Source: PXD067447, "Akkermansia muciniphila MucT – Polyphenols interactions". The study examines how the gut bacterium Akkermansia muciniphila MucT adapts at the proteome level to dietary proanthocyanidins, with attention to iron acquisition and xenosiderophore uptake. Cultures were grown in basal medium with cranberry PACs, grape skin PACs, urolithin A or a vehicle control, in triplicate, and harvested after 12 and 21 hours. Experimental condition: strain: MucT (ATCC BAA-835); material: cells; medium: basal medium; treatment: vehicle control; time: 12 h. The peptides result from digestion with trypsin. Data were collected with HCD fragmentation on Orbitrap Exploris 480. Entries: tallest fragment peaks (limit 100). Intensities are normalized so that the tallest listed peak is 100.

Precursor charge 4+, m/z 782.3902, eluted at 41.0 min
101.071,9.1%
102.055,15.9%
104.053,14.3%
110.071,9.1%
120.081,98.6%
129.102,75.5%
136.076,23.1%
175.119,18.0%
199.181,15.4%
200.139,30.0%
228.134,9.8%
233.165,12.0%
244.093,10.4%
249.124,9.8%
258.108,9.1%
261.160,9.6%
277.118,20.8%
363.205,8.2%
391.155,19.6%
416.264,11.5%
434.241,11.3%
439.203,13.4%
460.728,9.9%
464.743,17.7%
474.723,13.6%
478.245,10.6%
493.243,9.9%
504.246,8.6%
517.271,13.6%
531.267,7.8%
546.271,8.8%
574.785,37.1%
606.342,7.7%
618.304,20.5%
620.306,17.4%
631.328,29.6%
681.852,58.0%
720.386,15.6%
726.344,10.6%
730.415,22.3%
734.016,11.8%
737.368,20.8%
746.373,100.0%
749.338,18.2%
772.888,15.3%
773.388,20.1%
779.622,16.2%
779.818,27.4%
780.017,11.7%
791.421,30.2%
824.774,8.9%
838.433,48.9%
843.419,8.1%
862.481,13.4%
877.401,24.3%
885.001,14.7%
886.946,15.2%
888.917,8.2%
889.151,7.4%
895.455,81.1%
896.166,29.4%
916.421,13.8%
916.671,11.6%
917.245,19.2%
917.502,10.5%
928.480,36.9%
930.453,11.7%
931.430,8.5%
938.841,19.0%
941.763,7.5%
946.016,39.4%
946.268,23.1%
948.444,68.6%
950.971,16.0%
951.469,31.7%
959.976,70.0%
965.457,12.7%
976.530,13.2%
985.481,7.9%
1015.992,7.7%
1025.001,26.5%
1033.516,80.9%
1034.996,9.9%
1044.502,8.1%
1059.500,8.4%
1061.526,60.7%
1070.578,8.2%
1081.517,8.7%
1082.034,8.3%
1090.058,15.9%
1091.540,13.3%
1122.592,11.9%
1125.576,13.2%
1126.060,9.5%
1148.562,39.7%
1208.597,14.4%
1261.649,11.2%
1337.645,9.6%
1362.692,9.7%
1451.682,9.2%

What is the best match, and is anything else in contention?
AKYAGEEQALFENLAETLGYHANKTAMR [firm]

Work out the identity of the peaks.
175.119: y(1) | 478.245: y(4) | 606.342: y(5) | 720.386: y(6) | 791.421: y(7) | 928.480: y(8) | 464.743: y(8)²⁺ | 1091.540: y(9) | 546.271: y(9)²⁺ | 1148.562: y(10) | 574.785: y(10)²⁺ | 1261.649: y(11) | 631.328: y(11)²⁺ | 1362.692: y(12) | 681.852: y(12)²⁺ | 746.373: y(13)²⁺ | 838.433: y(15)²⁺ | 895.455: y(16)²⁺ | 959.976: y(17)²⁺ | 1033.516: y(18)²⁺ | 1090.058: y(19)²⁺ | 1125.576: y(20)²⁺ | 200.139: b(2) | 363.205: b(3) | 434.241: b(4) | 620.306: b(6) | 877.401: b(8) | 439.203: b(8)²⁺ | 948.444: b(9) | 474.723: b(9)²⁺ | 1061.526: b(10) | 531.267: b(10)²⁺ | 1208.597: b(11) | 1337.645: b(12) | 1451.682: b(13) | 726.344: b(13)²⁺ | 737.368: y(13)-H2O²⁺ | 772.888: y(14)-H2O²⁺ | 886.946: y(16)-NH3²⁺ | 950.971: y(17)-H2O²⁺ | 951.469: y(17)-NH3²⁺ | 1025.001: y(18)-NH3²⁺ | 1044.502: b(10)-NH3 | 228.134: int NL | 233.165: int LF-CO | 244.093: int EN | 249.124: int FE-CO | 258.108: int EQ | 261.160: int LF | 277.118: int FE | 504.246: int LFEN | 101.071: Imm-Q | 102.055: Imm-E | 104.053: Imm-M | 110.071: Imm-H | 120.081: Imm-F | 136.076: Imm-Y | 773.388: y(14)-H2O²⁺ 13C

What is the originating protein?
DUF2851 family protein (Amuc_1121, B2UR62), residues 204 to 231.

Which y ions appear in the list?
y1, y4, y5, y6, y7, y8, y9, y10, y11, y12, y13, y15, y16, y17, y18, y19 and y20.

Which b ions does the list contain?
b2, b3, b4, b6, b8, b9, b10, b11, b12 and b13.

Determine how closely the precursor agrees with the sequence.
Computed m/z 782.3883, giving +2.4 ppm error.